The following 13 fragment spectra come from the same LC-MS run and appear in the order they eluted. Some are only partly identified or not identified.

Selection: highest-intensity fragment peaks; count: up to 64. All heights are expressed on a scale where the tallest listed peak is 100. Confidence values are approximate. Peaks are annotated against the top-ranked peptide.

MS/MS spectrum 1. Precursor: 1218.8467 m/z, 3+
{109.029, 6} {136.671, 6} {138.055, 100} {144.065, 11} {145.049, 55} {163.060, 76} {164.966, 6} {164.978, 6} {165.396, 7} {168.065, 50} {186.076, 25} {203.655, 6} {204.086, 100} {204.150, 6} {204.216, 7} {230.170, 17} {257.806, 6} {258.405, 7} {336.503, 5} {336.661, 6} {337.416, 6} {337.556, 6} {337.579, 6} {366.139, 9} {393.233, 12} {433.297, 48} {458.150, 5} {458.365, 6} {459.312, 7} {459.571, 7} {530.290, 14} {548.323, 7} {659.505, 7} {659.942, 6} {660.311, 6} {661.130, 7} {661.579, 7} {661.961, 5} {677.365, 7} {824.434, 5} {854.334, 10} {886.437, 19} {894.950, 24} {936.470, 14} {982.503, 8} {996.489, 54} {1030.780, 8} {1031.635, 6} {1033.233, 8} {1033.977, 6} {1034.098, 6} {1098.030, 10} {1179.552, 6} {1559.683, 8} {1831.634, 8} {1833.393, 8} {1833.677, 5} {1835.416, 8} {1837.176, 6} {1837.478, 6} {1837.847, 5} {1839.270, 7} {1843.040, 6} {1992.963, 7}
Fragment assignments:
433.297 y(2)
548.323 y(3)
677.365 y(4)
824.434 y(5)
982.503 y(7)
393.233 b(1)
530.290 b(2)
138.055 ox HexNAc fragment
144.065 ox HexNAc fragment
168.065 ox HexNAc-2H2O
186.076 ox HexNAc-H2O
204.086 ox HexNAc
366.139 ox HexHexNAc
894.950 Y0²⁺
996.489 Y1²⁺
1098.030 Y2²⁺
230.170 whole tag
Rank 1: (tmt)-YHYN(HexNAc2Hex9)GTFEDGK(tmt) at M+1
Certainty: probable
Lower-ranked matches: -
Modifications: a TMT 6/10/11-plex tag on the N-terminus, an N-glycan of composition HexNAc2Hex9 on N4 and a TMT 6/10/11-plex tag on K11
Calculated mass: 3652.5226 Da
Protein: Peptidyl-prolyl cis-trans isomerase FKBP10 (Fkbp10, Q61576)

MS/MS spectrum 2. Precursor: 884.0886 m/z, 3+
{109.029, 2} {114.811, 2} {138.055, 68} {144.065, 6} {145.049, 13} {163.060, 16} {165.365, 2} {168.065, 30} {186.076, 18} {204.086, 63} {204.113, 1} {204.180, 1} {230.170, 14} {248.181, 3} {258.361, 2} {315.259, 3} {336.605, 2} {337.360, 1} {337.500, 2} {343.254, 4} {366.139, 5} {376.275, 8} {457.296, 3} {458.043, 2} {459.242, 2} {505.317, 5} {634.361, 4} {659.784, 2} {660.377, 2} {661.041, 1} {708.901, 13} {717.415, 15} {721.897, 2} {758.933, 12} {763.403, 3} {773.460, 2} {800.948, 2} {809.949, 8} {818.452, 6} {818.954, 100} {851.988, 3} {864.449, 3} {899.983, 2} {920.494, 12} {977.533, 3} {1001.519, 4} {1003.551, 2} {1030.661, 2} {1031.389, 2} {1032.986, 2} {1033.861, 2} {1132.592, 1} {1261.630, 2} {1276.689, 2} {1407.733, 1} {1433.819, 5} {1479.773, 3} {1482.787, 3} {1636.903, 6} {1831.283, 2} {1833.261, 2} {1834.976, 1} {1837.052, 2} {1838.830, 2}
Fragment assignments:
376.275 y(1)
505.317 y(2)
634.361 y(3)
763.403 y(4)
864.449 y(5)
977.533 y(6)
343.254 b(1)
457.296 b(2)
315.259 a(1)
138.055 ox HexNAc fragment
144.065 ox HexNAc fragment
168.065 ox HexNAc-2H2O
186.076 ox HexNAc-H2O
204.086 ox HexNAc
366.139 ox HexHexNAc
717.415 Y0²⁺
818.954 Y1²⁺
920.494 Y2²⁺
1001.519 Y3²⁺
1433.819 Y0
1636.903 Y1
230.170 whole tag
Rank 1: (tmt)-LN(HexNAc2Hex5)LTEEEK(tmt)
Certainty: probable
Lower-ranked matches: -
Modifications: a TMT 6/10/11-plex tag on the N-terminus, an N-glycan of composition HexNAc2Hex5 on N2 and a TMT 6/10/11-plex tag on K8
Calculated mass: 2649.2408 Da
Protein: Carboxylic ester hydrolase (Ces2g, E9PV38)

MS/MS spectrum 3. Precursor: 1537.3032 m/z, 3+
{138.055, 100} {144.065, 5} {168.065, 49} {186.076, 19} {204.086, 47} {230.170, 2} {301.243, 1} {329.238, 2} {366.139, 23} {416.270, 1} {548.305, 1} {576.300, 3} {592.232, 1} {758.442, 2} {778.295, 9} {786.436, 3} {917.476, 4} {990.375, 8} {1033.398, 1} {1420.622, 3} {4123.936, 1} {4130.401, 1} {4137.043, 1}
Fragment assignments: no assignments
Rank 1: unknown

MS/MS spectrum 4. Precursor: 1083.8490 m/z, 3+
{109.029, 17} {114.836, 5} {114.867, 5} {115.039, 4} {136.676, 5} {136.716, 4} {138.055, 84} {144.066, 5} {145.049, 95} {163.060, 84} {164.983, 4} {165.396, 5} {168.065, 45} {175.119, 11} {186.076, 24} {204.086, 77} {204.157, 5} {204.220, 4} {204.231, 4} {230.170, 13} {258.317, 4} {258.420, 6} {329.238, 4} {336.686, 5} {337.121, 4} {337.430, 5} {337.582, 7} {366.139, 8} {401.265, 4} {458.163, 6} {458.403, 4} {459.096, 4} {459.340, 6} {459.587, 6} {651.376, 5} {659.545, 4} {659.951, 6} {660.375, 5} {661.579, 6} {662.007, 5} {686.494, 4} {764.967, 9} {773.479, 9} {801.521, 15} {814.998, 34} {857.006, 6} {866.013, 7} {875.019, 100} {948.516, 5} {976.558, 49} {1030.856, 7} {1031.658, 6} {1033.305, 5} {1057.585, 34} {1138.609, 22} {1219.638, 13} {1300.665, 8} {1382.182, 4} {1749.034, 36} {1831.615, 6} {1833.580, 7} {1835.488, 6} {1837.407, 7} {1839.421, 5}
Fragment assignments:
175.119 y(1)
329.238 b(1)
686.494 b(2)
801.521 b(3)
401.265 b(3)²⁺
138.055 ox HexNAc fragment
144.066 ox HexNAc fragment
168.065 ox HexNAc-2H2O
186.076 ox HexNAc-H2O
204.086 ox HexNAc
366.139 ox HexHexNAc
651.376 Y2³⁺
773.479 Y0²⁺
875.019 Y1²⁺
976.558 Y2²⁺
1057.585 Y3²⁺
1138.609 Y4²⁺
1219.638 Y5²⁺
1749.034 Y1
230.170 whole tag
Rank 1: (tmt)-VK(tmt)DLMVIN(HexNAc2Hex8)R at M+1
Certainty: probable
Lower-ranked matches: -
Modifications: a TMT 6/10/11-plex tag on the N-terminus, a TMT 6/10/11-plex tag on K2 and an N-glycan of composition HexNAc2Hex8 on N8
Calculated mass: 3247.5292 Da
Protein: Lipid scramblase CLPTM1L (Clptm1l, Q8BXA5)

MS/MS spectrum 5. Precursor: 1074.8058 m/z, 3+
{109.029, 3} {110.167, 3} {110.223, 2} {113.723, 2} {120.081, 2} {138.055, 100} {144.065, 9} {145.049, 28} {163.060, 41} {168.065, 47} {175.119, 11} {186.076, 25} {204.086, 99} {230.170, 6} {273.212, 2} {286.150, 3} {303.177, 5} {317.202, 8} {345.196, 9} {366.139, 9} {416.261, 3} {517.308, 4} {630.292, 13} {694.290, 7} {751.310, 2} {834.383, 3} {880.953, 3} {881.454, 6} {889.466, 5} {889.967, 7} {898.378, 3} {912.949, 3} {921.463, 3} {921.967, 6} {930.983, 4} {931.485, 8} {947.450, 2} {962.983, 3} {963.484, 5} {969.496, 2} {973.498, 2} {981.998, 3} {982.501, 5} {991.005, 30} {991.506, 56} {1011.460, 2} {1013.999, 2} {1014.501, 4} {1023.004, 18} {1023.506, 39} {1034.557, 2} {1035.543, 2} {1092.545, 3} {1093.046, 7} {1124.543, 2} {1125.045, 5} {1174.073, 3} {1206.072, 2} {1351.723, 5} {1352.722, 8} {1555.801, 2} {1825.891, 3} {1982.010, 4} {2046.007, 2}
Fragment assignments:
175.119 y(1)
303.177 y(2)
416.261 y(3)
517.308 y(4)
345.196 b(1)
694.290 b(4)
751.310 b(5)
898.378 b(6)
1011.460 b(7)
286.150 y(2)-NH3
630.292 b(4)-CH4SO
834.383 b(6)-CH4SO
317.202 a(1)
138.055 ox HexNAc fragment
144.065 ox HexNAc fragment
168.065 ox HexNAc-2H2O
186.076 ox HexNAc-H2O
204.086 ox HexNAc
366.139 ox HexHexNAc
921.463 Y0²⁺
1023.004 Y1²⁺
1124.543 Y2²⁺
120.081 imm(F)
230.170 whole tag
921.967 Y0²⁺ M+1
1023.506 Y1²⁺ M+1
1125.045 Y2²⁺ M+1
Rank 1: (tmt)-DM(ox)SDGFISN(HexNAc2Hex6)LTIQR at M+2
Certainty: probable
Lower-ranked matches: -
Modifications: a TMT 6/10/11-plex tag on the N-terminus, oxidation on M2 and an N-glycan of composition HexNAc2Hex6 on N9
Calculated mass: 3219.3949 Da
Protein: Prolyl 4-hydroxylase subunit alpha-1 (P4ha1, Q60715)

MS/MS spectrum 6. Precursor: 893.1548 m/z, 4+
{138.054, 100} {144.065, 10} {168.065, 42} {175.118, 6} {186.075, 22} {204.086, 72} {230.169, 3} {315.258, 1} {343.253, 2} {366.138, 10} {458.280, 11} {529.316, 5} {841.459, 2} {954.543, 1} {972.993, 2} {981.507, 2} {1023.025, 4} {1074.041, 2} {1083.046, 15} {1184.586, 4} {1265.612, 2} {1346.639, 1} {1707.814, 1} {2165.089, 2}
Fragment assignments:
175.118 y(1)
343.253 b(1)
458.280 b(2)
529.316 b(3)
841.459 b(6)
954.543 b(7)
315.258 a(1)
138.054 ox HexNAc fragment
144.065 ox HexNAc fragment
168.065 ox HexNAc-2H2O
186.075 ox HexNAc-H2O
204.086 ox HexNAc
366.138 ox HexHexNAc
981.507 Y0²⁺
1083.046 Y1²⁺
1184.586 Y2²⁺
1265.612 Y3²⁺
1346.639 Y4²⁺
2165.089 Y1
230.169 whole tag
Rank 1: (tmt)-LDAPTNLQFVNETDR with an N-glycan of about 1607 Da, composition not settled, taking the precursor as the M+1 isotope peak
Certainty: probable
Lower-ranked matches: -

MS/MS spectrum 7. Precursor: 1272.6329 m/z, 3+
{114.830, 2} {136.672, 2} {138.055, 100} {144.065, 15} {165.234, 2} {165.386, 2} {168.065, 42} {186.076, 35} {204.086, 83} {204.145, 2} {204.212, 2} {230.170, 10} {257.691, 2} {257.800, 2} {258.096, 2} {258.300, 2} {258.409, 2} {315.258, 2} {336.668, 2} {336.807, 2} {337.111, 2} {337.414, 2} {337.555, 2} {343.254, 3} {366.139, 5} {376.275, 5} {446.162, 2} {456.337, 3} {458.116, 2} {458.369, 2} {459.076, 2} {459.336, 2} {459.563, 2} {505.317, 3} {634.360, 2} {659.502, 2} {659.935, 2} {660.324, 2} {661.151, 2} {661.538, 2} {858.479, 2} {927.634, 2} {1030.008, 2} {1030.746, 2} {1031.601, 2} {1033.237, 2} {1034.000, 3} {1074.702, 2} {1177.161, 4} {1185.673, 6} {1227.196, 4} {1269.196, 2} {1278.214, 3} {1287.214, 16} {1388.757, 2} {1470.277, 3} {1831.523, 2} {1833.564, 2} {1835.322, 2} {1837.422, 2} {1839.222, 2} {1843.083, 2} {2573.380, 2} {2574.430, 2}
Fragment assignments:
376.275 y(1)
505.317 y(2)
634.360 y(3)
343.254 b(1)
456.337 b(2)
927.634 b(4)
1074.702 b(5)
315.258 a(1)
138.055 ox HexNAc fragment
144.065 ox HexNAc fragment
168.065 ox HexNAc-2H2O
186.076 ox HexNAc-H2O
204.086 ox HexNAc
366.139 ox HexHexNAc
858.479 Y1³⁺
1185.673 Y0²⁺
1287.214 Y1²⁺
1388.757 Y2²⁺
230.170 whole tag
Rank 1: (tmt)-LINK(tmt)FN(HexNAc4Hex3Fuc1)SSSSSLEEK(tmt) at M+1
Certainty: probable
Lower-ranked matches: -
Modifications: a TMT 6/10/11-plex tag on the N-terminus, a TMT 6/10/11-plex tag on K4, an N-glycan of composition HexNAc4Hex3Fuc1 on N6 and a TMT 6/10/11-plex tag on K15
Calculated mass: 3813.8749 Da
Protein: Nucleotide exchange factor SIL1 (Sil1, Q9EPK6)

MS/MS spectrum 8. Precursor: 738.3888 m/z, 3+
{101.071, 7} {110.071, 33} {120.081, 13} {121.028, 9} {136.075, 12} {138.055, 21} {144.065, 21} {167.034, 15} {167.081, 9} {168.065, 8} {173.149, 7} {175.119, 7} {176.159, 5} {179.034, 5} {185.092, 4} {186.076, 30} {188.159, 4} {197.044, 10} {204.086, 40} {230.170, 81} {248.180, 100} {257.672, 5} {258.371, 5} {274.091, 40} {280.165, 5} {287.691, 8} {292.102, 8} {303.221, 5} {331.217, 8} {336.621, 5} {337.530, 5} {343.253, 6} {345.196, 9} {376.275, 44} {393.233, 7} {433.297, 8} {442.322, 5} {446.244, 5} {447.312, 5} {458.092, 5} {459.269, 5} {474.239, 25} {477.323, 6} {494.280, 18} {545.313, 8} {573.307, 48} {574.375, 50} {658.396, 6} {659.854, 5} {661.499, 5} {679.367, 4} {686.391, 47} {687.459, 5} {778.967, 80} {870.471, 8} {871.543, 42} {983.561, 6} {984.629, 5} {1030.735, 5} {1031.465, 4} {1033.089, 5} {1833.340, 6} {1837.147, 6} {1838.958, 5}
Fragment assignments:
376.275 y(1)
477.323 y(2)
574.375 y(3)
287.691 y(3)²⁺
687.459 y(4)
871.543 y(6)
984.629 y(7)
345.196 b(1)
474.239 b(2)
573.307 b(3)
686.391 b(4)
870.471 b(6)
983.561 b(7)
446.244 a(2)
545.313 a(3)
658.396 a(4)
138.055 ox HexNAc fragment
144.065 ox HexNAc fragment
168.065 ox HexNAc-2H2O
186.076 ox HexNAc-H2O
204.086 ox HexNAc
274.091 ox NeuAc-H2O
292.102 ox NeuAc
778.967 Y0²⁺
167.081 internal PS-H2O
185.092 internal PS
230.170 whole tag
Rank 1: (tmt)-DEVIPSLPTK(tmt) and O-linked sugar of composition HexNAc1Hex1NeuAc1 (+656.228 Da), position not fixed by the fragments
Certainty: probable
Lower-ranked matches: -

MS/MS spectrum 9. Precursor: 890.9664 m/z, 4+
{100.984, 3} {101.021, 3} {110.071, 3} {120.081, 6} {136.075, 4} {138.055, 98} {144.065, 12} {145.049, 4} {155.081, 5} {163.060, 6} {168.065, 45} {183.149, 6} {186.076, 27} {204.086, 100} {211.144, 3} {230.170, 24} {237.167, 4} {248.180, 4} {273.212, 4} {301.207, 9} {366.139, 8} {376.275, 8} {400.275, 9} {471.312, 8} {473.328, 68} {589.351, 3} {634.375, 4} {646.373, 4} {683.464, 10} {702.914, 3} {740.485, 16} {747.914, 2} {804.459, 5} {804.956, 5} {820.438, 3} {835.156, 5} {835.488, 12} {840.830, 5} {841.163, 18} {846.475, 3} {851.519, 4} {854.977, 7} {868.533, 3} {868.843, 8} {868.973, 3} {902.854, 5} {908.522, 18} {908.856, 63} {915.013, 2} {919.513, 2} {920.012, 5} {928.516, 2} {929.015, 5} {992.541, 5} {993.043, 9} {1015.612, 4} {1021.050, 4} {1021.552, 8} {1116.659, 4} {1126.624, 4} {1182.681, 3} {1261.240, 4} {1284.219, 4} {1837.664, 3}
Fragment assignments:
376.275 y(1)
473.328 y(2)
237.167 y(2)²⁺
683.464 y(4)
740.485 y(5)
1015.612 y(7)
1116.659 y(8)
301.207 b(1)
400.275 b(2)
471.312 b(3)
634.375 b(4)
820.438 b(6)
589.351 b(7)²⁺
646.373 b(8)²⁺
702.914 b(9)²⁺
919.513 b(13)²⁺
851.519 y(6)-NH3
273.212 a(1)
138.055 ox HexNAc fragment
144.065 ox HexNAc fragment
168.065 ox HexNAc-2H2O
186.076 ox HexNAc-H2O
204.086 ox HexNAc
366.139 ox HexHexNAc
840.830 Y0³⁺
908.522 Y1³⁺
155.081 internal GP
183.149 internal PL-CO
211.144 internal PL
120.081 imm(F)
136.075 imm(Y)
230.170 whole tag
920.012 b(13)²⁺ M+1
Rank 1: (tmt)-AVAYGEK(tmt)NLTFQGPLPK(tmt) with an N-glycan of about 1038 Da, composition not settled, taking the precursor as the M+2 isotope peak
Certainty: probable
Lower-ranked matches: -

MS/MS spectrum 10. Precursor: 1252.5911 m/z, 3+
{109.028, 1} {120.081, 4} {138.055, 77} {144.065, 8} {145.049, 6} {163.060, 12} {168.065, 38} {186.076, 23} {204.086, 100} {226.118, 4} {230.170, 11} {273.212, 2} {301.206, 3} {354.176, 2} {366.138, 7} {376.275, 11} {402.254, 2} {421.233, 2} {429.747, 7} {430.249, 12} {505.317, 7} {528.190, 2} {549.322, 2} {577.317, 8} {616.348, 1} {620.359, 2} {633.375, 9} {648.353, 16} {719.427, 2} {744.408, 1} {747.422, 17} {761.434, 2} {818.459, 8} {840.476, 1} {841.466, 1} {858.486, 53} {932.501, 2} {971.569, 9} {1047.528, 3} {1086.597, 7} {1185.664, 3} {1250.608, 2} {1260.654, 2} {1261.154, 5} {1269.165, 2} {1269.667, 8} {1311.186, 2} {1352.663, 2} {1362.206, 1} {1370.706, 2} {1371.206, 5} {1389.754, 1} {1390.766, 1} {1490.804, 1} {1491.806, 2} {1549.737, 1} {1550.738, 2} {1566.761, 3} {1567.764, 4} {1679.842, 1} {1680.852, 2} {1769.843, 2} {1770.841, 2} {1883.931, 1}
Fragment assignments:
376.275 y(1)
505.317 y(2)
633.375 y(3)
761.434 y(4)
858.486 y(5)
429.747 y(5)²⁺
971.569 y(6)
1086.597 y(7)
1185.664 y(8)
1389.754 y(10)
1490.804 y(11)
301.206 b(1)
430.249 b(2)
577.317 b(3)
648.353 b(4)
747.422 b(5)
818.459 b(6)
932.501 b(7)
1047.528 b(8)
1352.663 b(11)
1566.761 b(13)
1679.842 b(14)
616.348 y(3)-NH3
744.408 y(4)-NH3
840.476 y(5)-H2O
841.466 y(5)-NH3
421.233 y(5)-NH3²⁺
1549.737 b(13)-NH3
273.212 a(1)
402.254 a(2)
549.322 a(3)
620.359 a(4)
719.427 a(5)
138.055 ox HexNAc fragment
144.065 ox HexNAc fragment
168.065 ox HexNAc-2H2O
186.076 ox HexNAc-H2O
204.086 ox HexNAc
366.138 ox HexHexNAc
528.190 ox Hex2HexNAc
1269.165 Y0²⁺
1370.706 Y1²⁺
226.118 internal PQ
354.176 internal PQQ
120.081 imm(F)
230.170 whole tag
1269.667 Y0²⁺ M+1
1371.206 Y1²⁺ M+1
1390.766 y(10) M+1
1491.806 y(11) M+1
1550.738 b(13)-NH3 M+1
1567.764 b(13) M+1
1680.852 b(14) M+1
Rank 1: (tmt)-AEFAVAN(HexNAc2Hex5)DTGFVDIPQQEK(tmt) at M+2
Certainty: probable
Lower-ranked matches: -
Modifications: a TMT 6/10/11-plex tag on the N-terminus, an N-glycan of composition HexNAc2Hex5 on N7 and a TMT 6/10/11-plex tag on K19
Calculated mass: 3752.7444 Da
Protein: Procathepsin L (Ctsl, P06797)

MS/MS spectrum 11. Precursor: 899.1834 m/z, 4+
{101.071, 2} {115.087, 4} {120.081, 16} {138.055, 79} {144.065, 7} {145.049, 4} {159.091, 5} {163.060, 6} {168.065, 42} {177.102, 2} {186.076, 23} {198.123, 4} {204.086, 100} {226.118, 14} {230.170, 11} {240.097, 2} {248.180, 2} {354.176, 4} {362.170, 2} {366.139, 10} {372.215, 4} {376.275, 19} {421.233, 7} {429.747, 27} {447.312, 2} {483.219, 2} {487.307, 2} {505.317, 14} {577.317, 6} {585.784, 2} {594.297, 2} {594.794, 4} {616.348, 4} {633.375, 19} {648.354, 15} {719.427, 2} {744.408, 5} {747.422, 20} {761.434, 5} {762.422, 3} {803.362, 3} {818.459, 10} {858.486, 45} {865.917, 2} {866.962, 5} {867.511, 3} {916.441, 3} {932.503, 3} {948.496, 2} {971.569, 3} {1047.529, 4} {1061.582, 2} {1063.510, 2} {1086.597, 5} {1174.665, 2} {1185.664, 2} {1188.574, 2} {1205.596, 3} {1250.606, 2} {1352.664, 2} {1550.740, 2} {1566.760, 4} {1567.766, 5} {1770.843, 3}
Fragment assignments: no assignments
Rank 1: no confident match

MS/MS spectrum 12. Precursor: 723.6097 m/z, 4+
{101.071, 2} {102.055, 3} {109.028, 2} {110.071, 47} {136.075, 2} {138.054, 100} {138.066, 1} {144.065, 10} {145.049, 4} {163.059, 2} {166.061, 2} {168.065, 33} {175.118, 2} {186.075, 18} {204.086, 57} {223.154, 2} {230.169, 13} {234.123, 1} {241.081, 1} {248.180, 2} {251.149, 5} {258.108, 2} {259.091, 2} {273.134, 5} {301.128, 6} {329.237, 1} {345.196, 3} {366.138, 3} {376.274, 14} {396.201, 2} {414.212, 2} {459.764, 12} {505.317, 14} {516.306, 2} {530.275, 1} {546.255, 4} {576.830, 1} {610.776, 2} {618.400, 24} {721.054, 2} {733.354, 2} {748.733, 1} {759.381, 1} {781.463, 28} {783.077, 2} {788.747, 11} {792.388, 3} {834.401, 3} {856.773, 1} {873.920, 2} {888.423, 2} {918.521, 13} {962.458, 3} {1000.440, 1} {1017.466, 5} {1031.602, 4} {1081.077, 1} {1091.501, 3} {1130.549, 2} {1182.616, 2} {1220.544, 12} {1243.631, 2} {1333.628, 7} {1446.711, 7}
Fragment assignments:
376.274 y(1)
505.317 y(2)
618.400 y(3)
781.463 y(4)
918.521 y(5)
459.764 y(5)²⁺
1031.602 y(6)
516.306 y(6)²⁺
345.196 b(1)
530.275 b(3)
759.381 b(5)
888.423 b(6)
1017.466 b(7)
1130.549 b(8)
1243.631 b(9)
1000.440 b(7)-NH3
138.054 ox HexNAc fragment
144.065 ox HexNAc fragment
168.065 ox HexNAc-2H2O
186.075 ox HexNAc-H2O
204.086 ox HexNAc
366.138 ox HexHexNAc
721.054 Y0³⁺
788.747 Y1³⁺
1081.077 Y0²⁺
1182.616 Y1²⁺
223.154 internal LH-CO
241.081 internal EE-H2O
251.149 internal LH
258.108 internal QE
259.091 internal EE
273.134 internal HY-CO
301.128 internal HY
414.212 internal LHY
101.071 imm(Q)
102.055 imm(E)
110.071 imm(H)
136.075 imm(Y)
230.169 whole tag
Rank 1: (tmt)-DN(HexNAc2Hex2)ATQEEILHYLEK(tmt)
Certainty: probable
Lower-ranked matches: -
Modifications: a TMT 6/10/11-plex tag on the N-terminus, an N-glycan of composition HexNAc2Hex2 on N2 and a TMT 6/10/11-plex tag on K14
Calculated mass: 2890.4112 Da
Protein: Prosaposin (Psap, Q61207)

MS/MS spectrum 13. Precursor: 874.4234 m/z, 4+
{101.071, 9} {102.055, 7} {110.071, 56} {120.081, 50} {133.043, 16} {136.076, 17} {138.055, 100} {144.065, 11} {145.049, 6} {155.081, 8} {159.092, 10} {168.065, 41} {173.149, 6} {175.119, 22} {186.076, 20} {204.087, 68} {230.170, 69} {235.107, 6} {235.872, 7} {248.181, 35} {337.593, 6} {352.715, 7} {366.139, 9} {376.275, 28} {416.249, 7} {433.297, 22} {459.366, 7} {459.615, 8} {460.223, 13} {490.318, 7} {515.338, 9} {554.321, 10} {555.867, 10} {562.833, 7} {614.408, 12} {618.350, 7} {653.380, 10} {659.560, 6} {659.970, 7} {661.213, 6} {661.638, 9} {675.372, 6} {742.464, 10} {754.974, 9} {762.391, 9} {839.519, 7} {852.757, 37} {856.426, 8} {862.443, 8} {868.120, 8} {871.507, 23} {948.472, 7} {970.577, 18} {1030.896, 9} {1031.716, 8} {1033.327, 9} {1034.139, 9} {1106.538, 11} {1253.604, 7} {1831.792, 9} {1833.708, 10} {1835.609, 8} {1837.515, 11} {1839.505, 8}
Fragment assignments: no assignments
Rank 1: unidentified

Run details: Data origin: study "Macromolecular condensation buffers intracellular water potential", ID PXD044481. In terms of species, the sample is from Mus musculus. Sample details: material: primary lung fibroblasts; tmt channels: control, hypoosmotic, hyperosmotic, low temperature, high temperature (duplicates) mixed in one run. Peptides were produced with trypsin as the protease. Fragmentation by HCD; spectra measured on Q Exactive.